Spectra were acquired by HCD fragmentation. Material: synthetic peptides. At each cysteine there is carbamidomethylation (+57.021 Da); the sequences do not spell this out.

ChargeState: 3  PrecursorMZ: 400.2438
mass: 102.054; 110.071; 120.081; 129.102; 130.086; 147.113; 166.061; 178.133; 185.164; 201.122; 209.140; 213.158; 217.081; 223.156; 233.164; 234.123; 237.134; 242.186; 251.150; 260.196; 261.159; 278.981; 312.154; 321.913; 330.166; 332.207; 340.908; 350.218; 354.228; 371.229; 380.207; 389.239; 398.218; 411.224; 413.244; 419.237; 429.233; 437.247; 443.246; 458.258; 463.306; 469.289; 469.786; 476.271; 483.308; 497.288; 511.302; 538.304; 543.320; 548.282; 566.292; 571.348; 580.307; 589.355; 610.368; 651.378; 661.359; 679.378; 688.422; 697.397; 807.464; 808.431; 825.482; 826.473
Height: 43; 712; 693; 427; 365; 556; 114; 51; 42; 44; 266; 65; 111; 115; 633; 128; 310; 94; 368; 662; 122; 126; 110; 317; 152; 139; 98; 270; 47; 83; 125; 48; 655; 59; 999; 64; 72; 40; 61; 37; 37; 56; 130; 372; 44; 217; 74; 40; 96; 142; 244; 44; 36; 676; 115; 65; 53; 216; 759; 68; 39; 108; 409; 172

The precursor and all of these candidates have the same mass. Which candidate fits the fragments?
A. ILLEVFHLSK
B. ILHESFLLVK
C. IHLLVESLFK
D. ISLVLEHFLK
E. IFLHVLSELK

Choose E, IFLHVLSELK. Compare the matched b and y ions: 2 for A, 3 for B, 3 for C, 4 for D and 13 for E.

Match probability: 99%
Assigned peaks: 413.244 is y7++, 688.422 is y6, 110.071 is Imm-H, 120.081 is Imm-F, 589.355 is y5, 260.196 is y2, 398.218 is internal-FLH, 233.164 is a2, 147.113 is y1, 129.102 is y1-H2O, 825.482 is y7, 476.271 is y4, 251.150 is internal-LH, 130.086 is y1-NH3, 237.134 is internal-HV, 350.218 is internal-LHV, 209.140 is internal-HV-CO, 497.288 is internal-FLHV, 330.166 is internal-LSE, 469.786 is y8++, 261.159 is b2, 610.368 is b5, 223.156 is internal-LH-CO, 217.081 is internal-SE, 312.154 is internal-LSE-H2O, 543.320 is y9++, 242.186 is y2-H2O, 371.229 is y3-H2O, 511.302 is b4, 429.233 is internal-VLSE, 213.158 is internal-VL, 443.246 is internal-LSEL, 389.239 is y3, 483.308 is a4, 571.348 is y5-H2O, 201.122 is internal-LS, 102.054 is Imm-E, 185.164 is internal-VL-CO, 437.247 is internal-HVLS, 807.464 is y7-H2O, 458.258 is y4-H2O